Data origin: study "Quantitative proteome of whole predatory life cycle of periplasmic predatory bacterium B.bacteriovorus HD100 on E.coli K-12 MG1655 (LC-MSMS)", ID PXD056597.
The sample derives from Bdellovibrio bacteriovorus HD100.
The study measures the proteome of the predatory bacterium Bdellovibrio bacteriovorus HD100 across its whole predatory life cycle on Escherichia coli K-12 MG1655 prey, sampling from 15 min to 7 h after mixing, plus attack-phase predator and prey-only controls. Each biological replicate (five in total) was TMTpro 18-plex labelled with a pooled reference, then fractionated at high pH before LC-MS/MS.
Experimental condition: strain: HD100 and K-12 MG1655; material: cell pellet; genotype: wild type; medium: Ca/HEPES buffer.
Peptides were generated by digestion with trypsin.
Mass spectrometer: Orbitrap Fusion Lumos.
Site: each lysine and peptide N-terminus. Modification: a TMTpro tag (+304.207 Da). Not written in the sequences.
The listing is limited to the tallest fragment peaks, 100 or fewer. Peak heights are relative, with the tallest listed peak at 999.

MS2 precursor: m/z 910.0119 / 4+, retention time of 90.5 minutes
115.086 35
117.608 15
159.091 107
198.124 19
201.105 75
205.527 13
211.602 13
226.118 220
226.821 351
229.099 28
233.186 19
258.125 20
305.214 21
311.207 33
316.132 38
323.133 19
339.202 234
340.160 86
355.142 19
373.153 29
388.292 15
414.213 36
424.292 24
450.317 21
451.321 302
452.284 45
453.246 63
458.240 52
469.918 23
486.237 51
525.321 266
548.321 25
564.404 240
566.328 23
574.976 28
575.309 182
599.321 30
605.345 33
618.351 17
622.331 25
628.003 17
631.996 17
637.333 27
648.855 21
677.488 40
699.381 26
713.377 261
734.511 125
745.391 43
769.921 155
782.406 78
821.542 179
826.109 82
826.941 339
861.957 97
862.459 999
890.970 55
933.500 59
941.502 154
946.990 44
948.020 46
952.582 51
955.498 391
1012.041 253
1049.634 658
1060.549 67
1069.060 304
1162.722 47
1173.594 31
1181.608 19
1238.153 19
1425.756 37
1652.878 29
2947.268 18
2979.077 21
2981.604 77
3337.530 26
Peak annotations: 451.321 [y1 +K]; 564.404 [y2 +L]; 677.488 [y3 +L]; 734.511 [y4 +G]; 821.542 [y5 +S]; 952.582 [y6 +M]; 1049.634 [y7 +P]; 525.321 [y7++]; 1162.722 [y8 +I]; 548.321 [b4++]; 605.345 [b5++ +N]; 648.855 [b6++ +S]; 1425.756 [b7 +E]; 713.377 [b7++]; 769.921 [b8++ +I]; 1652.878 [b9 +N]; 826.941 [b9++]; 862.459 [b10++ +A]; 955.498 [b11++ +W]; 1012.041 [b12++ +I]; 1069.060 [b13++ +N]; 1181.608 [b15++ +PQ]; 1238.153 [b16++ +L]; 946.990 [b11-NH3++]; 1060.549 [b13-NH3++]; 198.124 [internal-PQ-CO]; 201.105 [internal-PM-CO]; 226.118 [internal-PQ]; 229.099 [internal-PM]; 258.125 [internal-AW]; 316.132 [internal-PMS]; 339.202 [internal-PQL]; 340.160 [internal-NPQ]; 373.153 [internal-PMSG]; 414.213 [internal-WIN]; 452.284 [internal-PQLI]; 453.246 [internal-INPQ]; 486.237 [internal-PMSGL]; 599.321 [internal-PMSGLL]; 159.091 [imm. W]; 305.214 [whole tag]
Candidate sequences:
1) NKEDNSEINAWINPQLIPMSGLLK - secure
PTMs: only the fixed ones | Calculated monoisotopic mass: 3636.0167 Da | Error: +0.5 ppm | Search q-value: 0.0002 | Organism: Bdellovibrio bacteriovorus | Observed mass: 3636.018 Da